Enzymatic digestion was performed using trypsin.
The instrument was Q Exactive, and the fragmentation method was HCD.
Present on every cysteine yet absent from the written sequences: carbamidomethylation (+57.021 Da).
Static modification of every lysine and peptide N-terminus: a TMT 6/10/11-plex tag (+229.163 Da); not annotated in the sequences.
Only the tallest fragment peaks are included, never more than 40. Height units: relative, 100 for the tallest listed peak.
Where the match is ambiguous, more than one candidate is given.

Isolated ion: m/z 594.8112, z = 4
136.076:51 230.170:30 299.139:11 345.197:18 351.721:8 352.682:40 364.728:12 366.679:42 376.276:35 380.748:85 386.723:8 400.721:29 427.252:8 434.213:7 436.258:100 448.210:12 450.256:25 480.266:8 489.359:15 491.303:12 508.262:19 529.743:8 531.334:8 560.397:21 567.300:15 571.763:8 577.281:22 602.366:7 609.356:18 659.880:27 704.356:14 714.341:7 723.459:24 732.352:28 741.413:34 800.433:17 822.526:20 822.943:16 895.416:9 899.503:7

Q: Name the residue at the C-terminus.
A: K (lysine).

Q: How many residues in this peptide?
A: Length: 15 residues.

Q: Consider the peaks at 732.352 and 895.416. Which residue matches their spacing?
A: The gap is 163.064, which matches tyrosine (Y), residue mass 163.063.

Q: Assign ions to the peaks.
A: 136.076 Y immonium, 230.170 cleaved tag, 345.197 b1, 366.679 b4++, 376.276 y1, 380.748 y4++, 448.210 b5++, 480.266 a2, 491.303 y2, 508.262 b2, 529.743 b6++, 567.300 a3, 577.281 b3-H2O, 609.356 y8++, 659.880 y9++, 704.356 a4, 714.341 b4-H2O, 732.352 b4, 741.413 y10++, 822.943 y11++, 895.416 b5

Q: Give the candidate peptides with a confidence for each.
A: DYSHYYTTIQDLRDK
Confidence: secure, 99%
Competing matches: none